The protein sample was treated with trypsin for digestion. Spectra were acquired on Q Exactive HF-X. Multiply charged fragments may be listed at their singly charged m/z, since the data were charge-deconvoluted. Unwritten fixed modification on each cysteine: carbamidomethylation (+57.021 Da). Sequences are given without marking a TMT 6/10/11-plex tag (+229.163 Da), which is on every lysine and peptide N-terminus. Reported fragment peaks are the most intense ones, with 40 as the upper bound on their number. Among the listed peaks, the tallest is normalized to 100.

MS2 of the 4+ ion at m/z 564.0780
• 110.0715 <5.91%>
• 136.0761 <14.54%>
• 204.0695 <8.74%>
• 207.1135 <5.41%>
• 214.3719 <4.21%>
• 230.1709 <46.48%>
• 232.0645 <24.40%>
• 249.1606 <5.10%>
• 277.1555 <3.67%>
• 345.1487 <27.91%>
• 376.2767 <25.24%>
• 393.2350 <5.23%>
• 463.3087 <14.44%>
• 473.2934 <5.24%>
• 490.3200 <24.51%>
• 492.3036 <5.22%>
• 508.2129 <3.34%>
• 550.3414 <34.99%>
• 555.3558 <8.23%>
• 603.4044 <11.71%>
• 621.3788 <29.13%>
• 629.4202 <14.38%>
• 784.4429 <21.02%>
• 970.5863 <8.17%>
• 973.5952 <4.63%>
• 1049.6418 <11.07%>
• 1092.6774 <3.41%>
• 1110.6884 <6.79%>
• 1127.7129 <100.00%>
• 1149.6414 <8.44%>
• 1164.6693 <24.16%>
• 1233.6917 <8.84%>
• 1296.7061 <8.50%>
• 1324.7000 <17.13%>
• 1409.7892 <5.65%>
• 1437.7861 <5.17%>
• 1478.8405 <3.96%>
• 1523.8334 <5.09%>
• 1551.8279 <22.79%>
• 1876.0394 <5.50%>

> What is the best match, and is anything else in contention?
1. YVEAKDCLNVLNK - 0.99

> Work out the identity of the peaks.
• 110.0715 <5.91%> n/a
• 136.0761 <14.54%> Imm-Y
• 204.0695 <8.74%> n/a
• 207.1135 <5.41%> n/a
• 214.3719 <4.21%> n/a
• 230.1709 <46.48%> whole tag
• 232.0645 <24.40%> n/a
• 249.1606 <5.10%> n/a
• 277.1555 <3.67%> n/a
• 345.1487 <27.91%> n/a
• 376.2767 <25.24%> y1
• 393.2350 <5.23%> b1
• 463.3087 <14.44%> n/a
• 473.2934 <5.24%> y2-17
• 490.3200 <24.51%> y2
• 492.3036 <5.22%> b2
• 508.2129 <3.34%> n/a
• 550.3414 <34.99%> n/a
• 555.3558 <8.23%> n/a
• 603.4044 <11.71%> y3
• 621.3788 <29.13%> n/a
• 629.4202 <14.38%> n/a
• 784.4429 <21.02%> n/a
• 970.5863 <8.17%> n/a
• 973.5952 <4.63%> n/a
• 1049.6418 <11.07%> b5
• 1092.6774 <3.41%> n/a
• 1110.6884 <6.79%> n/a
• 1127.7129 <100.00%> n/a
• 1149.6414 <8.44%> n/a
• 1164.6693 <24.16%> b6
• 1233.6917 <8.84%> n/a
• 1296.7061 <8.50%> a7
• 1324.7000 <17.13%> b7
• 1409.7892 <5.65%> a8
• 1437.7861 <5.17%> b8
• 1478.8405 <3.96%> n/a
• 1523.8334 <5.09%> a9
• 1551.8279 <22.79%> b9
• 1876.0394 <5.50%> n/a

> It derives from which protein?
Prefoldin subunit 5 (PFDN5, Q99471), residues 43 to 55.